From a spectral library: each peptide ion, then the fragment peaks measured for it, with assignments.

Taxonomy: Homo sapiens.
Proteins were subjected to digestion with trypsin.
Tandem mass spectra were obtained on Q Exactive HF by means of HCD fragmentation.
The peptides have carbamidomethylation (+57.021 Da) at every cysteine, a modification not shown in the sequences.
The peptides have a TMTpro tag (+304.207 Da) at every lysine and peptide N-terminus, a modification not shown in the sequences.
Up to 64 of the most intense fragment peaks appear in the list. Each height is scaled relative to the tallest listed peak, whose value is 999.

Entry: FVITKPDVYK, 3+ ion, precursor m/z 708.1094
[110.07,152]
[136.08,307] "Y immonium"
[158.09,141]
[173.15,152]
[175.12,545]
[179.17,126]
[206.09,87]
[212.85,215]
[230.17,740]
[232.18,215]
[233.18,368]
[305.21,727] "tag ion"
[321.16,295]
[323.23,104]
[370.18,165]
[371.18,182]
[388.29,412]
[390.30,247]
[418.30,531]
[424.29,146] "a1"
[435.24,92]
[451.32,836] "y1"
[452.28,550] "b1"
[534.36,90]
[546.36,137]
[551.35,408] "b2"
[552.36,144]
[599.40,218] "b5²⁺"
[614.38,299] "y2"
[619.38,247]
[664.44,299] "b3"
[676.44,210]
[677.42,999]
[683.41,88]
[705.44,276] "b7²⁺"
[713.45,390] "y3"
[724.48,301]
[732.46,227]
[733.44,87]
[765.48,135] "b4"
[803.50,376]
[916.58,380]
[925.53,816] "y5"
[947.59,90]
[948.10,95]
[981.09,96]
[981.60,264]
[982.10,414]
[984.11,420]
[1015.65,302]
[1037.66,122]
[1042.67,192]
[1109.72,147]
[1197.74,93]
[1254.71,260]
[1255.71,268]
[1259.71,114]
[1260.72,201]
[1261.73,271]
[1802.06,224]
[1810.08,92]
[1812.08,207]
[1814.10,256]
[1816.11,124]
Probability: 0.99

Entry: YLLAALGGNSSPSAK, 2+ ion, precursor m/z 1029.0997
[136.08,32] "Y immonium"
[179.17,43]
[230.17,233]
[232.18,56]
[233.18,200]
[305.21,272] "tag ion"
[388.29,87]
[390.30,24]
[418.30,65]
[440.28,233] "a1"
[451.32,598] "y1"
[467.28,37]
[468.28,823] "b1"
[522.36,222] "y2"
[538.35,95]
[545.31,26]
[553.37,95] "a2"
[580.36,30]
[581.36,744] "b2"
[609.39,49] "y3"
[651.44,41]
[666.45,93] "a3"
[688.43,34] "y4-H2O"
[693.45,41]
[694.45,735] "b3"
[705.44,31]
[706.44,999] "y4"
[737.49,40] "a4"
[765.48,754] "b4"
[793.48,237] "y5"
[808.53,46] "a5"
[827.45,25]
[835.52,29]
[836.52,702] "b5"
[880.51,144] "y6"
[921.61,42] "a6"
[940.53,26]
[949.61,302] "b6"
[994.55,90] "y7"
[1006.63,104] "b7"
[1020.09,35] "p-H2O²⁺"
[1020.59,67] "p-NH3²⁺"
[1051.57,129] "y8"
[1063.65,47] "b8"
[1090.59,33] "y9-H2O"
[1091.57,29] "y9-NH3"
[1108.59,352] "y9"
[1177.70,73] "b9"
[1204.65,26] "y10-NH3"
[1221.68,160] "y10"
[1264.73,66] "b10"
[1292.72,151] "y11"
[1323.76,37] "a11"
[1333.75,55] "b11-H2O"
[1351.76,65] "b11"
[1363.75,134] "y12"
[1476.84,74] "y13"
[1589.92,47] "y14"
[1606.88,32] "b14"
[1879.05,28]
[1880.04,38]
[1896.06,107]
[1897.06,180]
[1900.07,109]
Probability: 0.99